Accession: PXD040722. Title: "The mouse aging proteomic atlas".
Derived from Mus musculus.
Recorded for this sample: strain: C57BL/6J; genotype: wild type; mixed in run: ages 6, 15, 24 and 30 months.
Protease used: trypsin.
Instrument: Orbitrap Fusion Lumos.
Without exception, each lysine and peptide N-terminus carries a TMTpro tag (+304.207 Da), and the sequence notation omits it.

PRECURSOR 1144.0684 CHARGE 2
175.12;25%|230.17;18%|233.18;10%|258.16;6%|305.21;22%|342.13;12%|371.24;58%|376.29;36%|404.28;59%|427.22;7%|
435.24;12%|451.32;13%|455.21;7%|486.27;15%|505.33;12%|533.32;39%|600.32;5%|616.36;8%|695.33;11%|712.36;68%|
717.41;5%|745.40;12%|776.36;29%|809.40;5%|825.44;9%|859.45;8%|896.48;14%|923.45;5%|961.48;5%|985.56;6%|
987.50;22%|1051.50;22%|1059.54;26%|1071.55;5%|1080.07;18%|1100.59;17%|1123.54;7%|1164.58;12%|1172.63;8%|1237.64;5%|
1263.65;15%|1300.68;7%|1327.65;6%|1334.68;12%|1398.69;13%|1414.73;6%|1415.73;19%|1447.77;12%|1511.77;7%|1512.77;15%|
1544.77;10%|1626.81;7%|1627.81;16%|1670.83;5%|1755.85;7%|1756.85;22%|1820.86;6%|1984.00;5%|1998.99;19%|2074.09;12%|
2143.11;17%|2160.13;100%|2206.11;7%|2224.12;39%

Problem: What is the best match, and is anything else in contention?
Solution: VEM[Oxidation]ENQIYAIPEDIM[Oxidation]R
ID confidence: 0.99

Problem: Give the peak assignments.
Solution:
y1 175.12
y2-CH4SO 258.16
cleaved tag 305.21
internal PED 342.13
y3-CH4SO 371.24
a1 376.29
b1 404.28
y3 435.24
internal IPED 455.21
y4-CH4SO 486.27
a2 505.33
b2 533.32
b3-CH4SO 616.36
y6-CH4SO 712.36
b4-CH4SO 745.40
y6 776.36
b4 809.40
y7-CH4SO 825.44
b5-CH4SO 859.45
y8-CH4SO 896.48
b5 923.45
b6-CH4SO 987.50
b6 1051.50
y9-CH4SO 1059.54
b7-CH4SO 1100.59
y9 1123.54
b7 1164.58
y10-CH4SO 1172.63
b8-CH4SO 1263.65
b8 1327.65
b9-CH4SO 1334.68
b9 1398.69
y12-CH4SO 1414.73
b10-CH4SO 1447.77
b10 1511.77

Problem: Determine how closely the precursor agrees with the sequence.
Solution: The theoretical m/z is 1144.0671, which gives an error of +1.1 ppm.